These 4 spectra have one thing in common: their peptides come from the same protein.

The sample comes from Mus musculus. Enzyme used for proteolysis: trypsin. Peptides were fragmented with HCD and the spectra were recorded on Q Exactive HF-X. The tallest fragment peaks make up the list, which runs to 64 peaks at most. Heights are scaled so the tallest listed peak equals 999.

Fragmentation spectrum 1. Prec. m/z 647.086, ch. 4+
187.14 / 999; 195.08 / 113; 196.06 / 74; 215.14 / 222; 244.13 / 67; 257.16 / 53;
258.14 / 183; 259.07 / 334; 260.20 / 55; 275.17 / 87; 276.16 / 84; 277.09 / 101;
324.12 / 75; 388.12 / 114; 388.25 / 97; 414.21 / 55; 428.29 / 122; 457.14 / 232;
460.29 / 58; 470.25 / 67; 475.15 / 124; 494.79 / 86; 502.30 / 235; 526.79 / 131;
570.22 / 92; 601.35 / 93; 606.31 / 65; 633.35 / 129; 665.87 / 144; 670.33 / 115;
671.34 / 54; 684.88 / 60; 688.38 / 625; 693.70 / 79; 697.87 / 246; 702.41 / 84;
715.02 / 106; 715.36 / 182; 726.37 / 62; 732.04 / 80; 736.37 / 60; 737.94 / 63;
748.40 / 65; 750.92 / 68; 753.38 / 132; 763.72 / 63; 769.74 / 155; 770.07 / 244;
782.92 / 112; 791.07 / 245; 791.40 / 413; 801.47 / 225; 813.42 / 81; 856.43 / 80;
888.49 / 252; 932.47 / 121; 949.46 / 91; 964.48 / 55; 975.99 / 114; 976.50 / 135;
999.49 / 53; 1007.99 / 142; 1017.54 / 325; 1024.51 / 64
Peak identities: {"187.14": "a2", "215.14": "b2", "470.25": "y8²⁺", "494.79": "y9-CH4SO²⁺", "526.79": "y9²⁺", "601.35": "y11-CH4SO²⁺", "633.35": "y11²⁺", "665.87": "y12-CH4SO²⁺", "697.87": "y12²⁺", "715.02": "y19³⁺", "715.36": "y19³⁺ isotope", "750.92": "y14-CH4SO²⁺", "753.38": "y20³⁺", "782.92": "y14²⁺", "791.07": "y21³⁺", "791.40": "y21³⁺ isotope", "964.48": "y17²⁺", "1007.99": "y18²⁺"}
Top candidate: TIIDKSSEM(ox)GIENVILGM(ox)PHRGR (99%)

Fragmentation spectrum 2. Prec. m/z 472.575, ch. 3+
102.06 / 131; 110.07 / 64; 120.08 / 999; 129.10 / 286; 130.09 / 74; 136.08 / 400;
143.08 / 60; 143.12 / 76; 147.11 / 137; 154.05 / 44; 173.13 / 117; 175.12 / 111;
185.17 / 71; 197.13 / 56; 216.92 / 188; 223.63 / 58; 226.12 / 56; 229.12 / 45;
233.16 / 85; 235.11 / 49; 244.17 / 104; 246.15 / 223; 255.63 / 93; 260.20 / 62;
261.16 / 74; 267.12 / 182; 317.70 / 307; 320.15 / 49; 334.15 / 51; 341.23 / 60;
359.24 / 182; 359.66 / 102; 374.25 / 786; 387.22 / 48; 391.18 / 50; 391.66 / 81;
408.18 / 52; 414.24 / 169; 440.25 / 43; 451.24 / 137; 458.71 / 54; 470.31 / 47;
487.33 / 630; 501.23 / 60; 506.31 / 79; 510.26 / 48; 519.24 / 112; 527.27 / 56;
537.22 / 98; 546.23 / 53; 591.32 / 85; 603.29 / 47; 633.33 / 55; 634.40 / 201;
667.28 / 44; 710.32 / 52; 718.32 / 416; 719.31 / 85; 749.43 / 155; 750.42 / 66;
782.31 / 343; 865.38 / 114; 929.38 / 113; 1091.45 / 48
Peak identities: {"102.06": "Imm-E", "120.08": "Imm-F", "129.10": "y1-H2O", "130.09": "y1-NH3", "147.11": "y1", "233.16": "int. FL-CO", "244.17": "y4²⁺", "261.16": "int. FL", "317.70": "y5²⁺", "334.15": "b5²⁺", "341.23": "int. LAR", "374.25": "y3", "391.18": "b3", "391.66": "b6²⁺", "451.24": "p-CH4SO³⁺", "470.31": "y4-NH3", "487.33": "y4", "591.32": "y9²⁺", "603.29": "b5-CH4SO", "634.40": "y5", "667.28": "b5", "718.32": "b6-CH4SO", "749.43": "y6", "782.31": "b6", "865.38": "b7-CH4SO", "929.38": "b7"}
Top candidate: SM(ox)RFEDFLARK (99%)

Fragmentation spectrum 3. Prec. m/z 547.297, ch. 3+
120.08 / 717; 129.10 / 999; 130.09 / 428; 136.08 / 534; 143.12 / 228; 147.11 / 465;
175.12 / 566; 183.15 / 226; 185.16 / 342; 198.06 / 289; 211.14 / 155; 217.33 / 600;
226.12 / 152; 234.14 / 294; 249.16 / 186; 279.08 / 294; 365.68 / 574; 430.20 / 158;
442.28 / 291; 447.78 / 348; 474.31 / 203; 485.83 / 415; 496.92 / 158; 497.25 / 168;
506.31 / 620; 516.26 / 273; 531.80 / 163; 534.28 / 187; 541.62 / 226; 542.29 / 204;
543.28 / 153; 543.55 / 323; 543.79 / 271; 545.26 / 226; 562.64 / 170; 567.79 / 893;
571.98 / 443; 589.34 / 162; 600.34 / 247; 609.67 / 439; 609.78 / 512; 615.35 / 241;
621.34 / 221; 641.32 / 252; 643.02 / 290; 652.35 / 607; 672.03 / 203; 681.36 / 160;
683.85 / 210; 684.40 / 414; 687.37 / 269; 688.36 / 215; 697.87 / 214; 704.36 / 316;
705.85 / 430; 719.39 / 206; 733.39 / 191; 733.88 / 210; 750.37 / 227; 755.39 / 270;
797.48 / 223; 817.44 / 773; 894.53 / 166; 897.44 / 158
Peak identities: {"120.08": "Imm-F", "175.12": "y1", "185.16": "a2", "506.31": "y4", "541.62": "p-NH3³⁺", "567.79": "b9²⁺", "621.34": "y5", "641.32": "b10²⁺", "697.87": "b11²⁺", "705.85": "y11-NH3²⁺", "733.39": "b12²⁺", "733.88": "b12²⁺ isotope", "750.37": "y6", "755.39": "y12-NH3²⁺", "897.44": "y7"}
Top candidate: LVRSMRFEDFLAR (99%)

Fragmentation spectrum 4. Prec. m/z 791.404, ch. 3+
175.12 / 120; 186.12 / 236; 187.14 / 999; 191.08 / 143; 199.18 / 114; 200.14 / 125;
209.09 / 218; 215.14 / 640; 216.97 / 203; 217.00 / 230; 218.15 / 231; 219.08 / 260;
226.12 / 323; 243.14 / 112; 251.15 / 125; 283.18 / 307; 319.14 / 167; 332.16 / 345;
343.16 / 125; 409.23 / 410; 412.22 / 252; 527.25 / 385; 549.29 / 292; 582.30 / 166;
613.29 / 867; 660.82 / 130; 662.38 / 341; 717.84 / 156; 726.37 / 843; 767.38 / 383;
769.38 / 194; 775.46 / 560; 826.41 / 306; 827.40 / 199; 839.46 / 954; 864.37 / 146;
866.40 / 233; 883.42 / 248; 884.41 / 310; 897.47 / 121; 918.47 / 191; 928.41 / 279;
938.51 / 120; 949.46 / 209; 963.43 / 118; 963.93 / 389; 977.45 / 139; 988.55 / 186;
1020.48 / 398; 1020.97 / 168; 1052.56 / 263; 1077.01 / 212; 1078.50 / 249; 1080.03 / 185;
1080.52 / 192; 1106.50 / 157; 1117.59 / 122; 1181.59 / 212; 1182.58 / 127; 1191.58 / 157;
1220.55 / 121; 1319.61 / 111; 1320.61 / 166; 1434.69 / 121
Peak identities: {"175.12": "y1", "187.14": "a2", "215.14": "b2", "343.16": "int. ENV", "409.23": "y3", "549.29": "y5-CH4SO", "582.30": "y10-H2O²⁺", "613.29": "y5", "660.82": "b12²⁺", "717.84": "b13²⁺", "726.37": "y6", "767.38": "b14²⁺", "775.46": "y7-CH4SO", "839.46": "y7", "938.51": "y8", "1052.56": "y9", "1078.50": "b10", "1181.59": "y10", "1191.58": "b11", "1434.69": "b13"}
Top candidate: TIIDKSSEM(ox)GIENVILGM(ox)PHR (99%)

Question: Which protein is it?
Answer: 2-oxoglutarate dehydrogenase-like, mitochondrial (Ogdhl, E9Q7L0).

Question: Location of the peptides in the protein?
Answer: LVRSMRFEDFLAR (264-276), SMRFEDFLARK (267-277), TIIDKSSEMGIENVILGMPHR (298-318), TIIDKSSEMGIENVILGMPHRGR (298-320).

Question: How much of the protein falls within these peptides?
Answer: 4%, that is 37 of 1029 residues.